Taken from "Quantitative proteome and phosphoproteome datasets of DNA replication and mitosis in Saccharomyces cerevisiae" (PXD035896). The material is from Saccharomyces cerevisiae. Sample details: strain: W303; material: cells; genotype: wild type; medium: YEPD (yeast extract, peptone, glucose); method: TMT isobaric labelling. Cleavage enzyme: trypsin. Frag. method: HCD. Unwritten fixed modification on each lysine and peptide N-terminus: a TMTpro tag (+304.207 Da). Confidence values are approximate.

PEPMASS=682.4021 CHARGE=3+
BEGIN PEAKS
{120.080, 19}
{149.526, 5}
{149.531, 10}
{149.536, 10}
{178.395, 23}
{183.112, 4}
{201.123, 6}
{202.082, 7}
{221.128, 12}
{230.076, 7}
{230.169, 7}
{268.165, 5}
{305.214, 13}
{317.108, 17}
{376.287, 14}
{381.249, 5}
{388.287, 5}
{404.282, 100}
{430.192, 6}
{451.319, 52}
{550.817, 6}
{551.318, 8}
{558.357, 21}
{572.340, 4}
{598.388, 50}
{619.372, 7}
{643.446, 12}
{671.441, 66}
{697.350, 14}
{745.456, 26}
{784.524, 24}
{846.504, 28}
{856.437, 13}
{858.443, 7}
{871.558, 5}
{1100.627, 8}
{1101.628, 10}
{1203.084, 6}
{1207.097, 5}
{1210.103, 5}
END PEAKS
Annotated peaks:
- y1 +K, 451.319
- y2 +F, 598.388
- y3 +F, 745.456
- y4 +T, 846.504
- b1 +V, 404.282
- b3 +PG, 558.357
- b4 +L, 671.441
- b5 +L, 784.524
- b6 +S, 871.558
- b8 +ND, 1100.627
- a1, 376.287
- a4, 643.446
- int. LS-H2O, 183.112
- int. LS, 201.123
- int. SN, 202.082
- int. ND, 230.076
- int. PGL, 268.165
- int. SND, 317.108
- int. PGLL, 381.249
- int. LSND, 430.192
- immonium F, 120.080
- tag ion, 305.214
- b8 isotope, 1101.628
Top hit: VPGLLSNDVTFFK, probability 99%
Modifications: only the fixed ones
Formula: C84[13C]14H155N17[15N]4O25
Mass error: -0.5 ppm
Bond coverage: 10 of 12
Protein: Nucleoporin NUP100/NSP100 (NUP100, Q02629)
Order not fixed by the main ion series: P2-G3, N7-D8